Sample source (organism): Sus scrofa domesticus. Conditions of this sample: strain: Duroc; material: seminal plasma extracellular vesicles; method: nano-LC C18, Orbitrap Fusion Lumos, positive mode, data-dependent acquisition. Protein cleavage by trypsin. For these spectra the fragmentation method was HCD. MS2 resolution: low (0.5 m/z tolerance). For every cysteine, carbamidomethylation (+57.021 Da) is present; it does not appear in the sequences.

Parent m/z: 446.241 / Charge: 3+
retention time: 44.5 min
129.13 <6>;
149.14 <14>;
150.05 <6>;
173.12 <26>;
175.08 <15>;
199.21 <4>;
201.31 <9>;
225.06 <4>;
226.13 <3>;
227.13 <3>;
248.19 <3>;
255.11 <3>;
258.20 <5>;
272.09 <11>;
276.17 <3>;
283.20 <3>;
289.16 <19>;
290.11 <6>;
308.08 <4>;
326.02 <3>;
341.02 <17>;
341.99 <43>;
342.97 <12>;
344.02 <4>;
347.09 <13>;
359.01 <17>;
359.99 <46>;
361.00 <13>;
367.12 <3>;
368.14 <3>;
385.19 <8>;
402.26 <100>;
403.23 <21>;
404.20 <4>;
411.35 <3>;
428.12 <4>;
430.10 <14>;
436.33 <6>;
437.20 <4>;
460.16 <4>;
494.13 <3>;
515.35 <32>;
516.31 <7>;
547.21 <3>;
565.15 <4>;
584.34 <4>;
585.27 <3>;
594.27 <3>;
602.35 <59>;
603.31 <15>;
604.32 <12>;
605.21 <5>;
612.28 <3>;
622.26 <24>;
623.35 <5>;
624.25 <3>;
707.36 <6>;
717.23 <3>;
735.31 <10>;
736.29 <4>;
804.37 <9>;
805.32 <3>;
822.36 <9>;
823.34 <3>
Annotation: 175.08 is y1 | 289.16 is y2 | 402.26 is y3 | 515.35 is y4 | 602.35 is y5 | 276.17 is b2 | 436.33 is b3 | 565.15 is b4 | 622.26 is b5 | 735.31 is b6 | 368.14 is b6^2 | 822.36 is b7 | 272.09 is y2-NH3 | 385.19 is y3-NH3 | 547.21 is b4-H2O | 804.37 is b7-H2O | 248.19 is a2 | 403.23 is y3 13C | 516.31 is y4 13C | 603.31 is y5 13C | 623.35 is b5 13C | 736.29 is b6 13C | 823.34 is b7 13C
Potential peptides:
- KFCEGLSILNR (confidence 99%)
Mods: only the fixed ones
Formula: C58H97N17O17S
Theoretical neutral mass: 1335.6969 Da
Matched intensity: 52%
Backbone bonds with an ion: 9 of 10
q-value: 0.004
Neutral mass: 1335.701 Da
Residues whose order the peaks leave open: K1-F2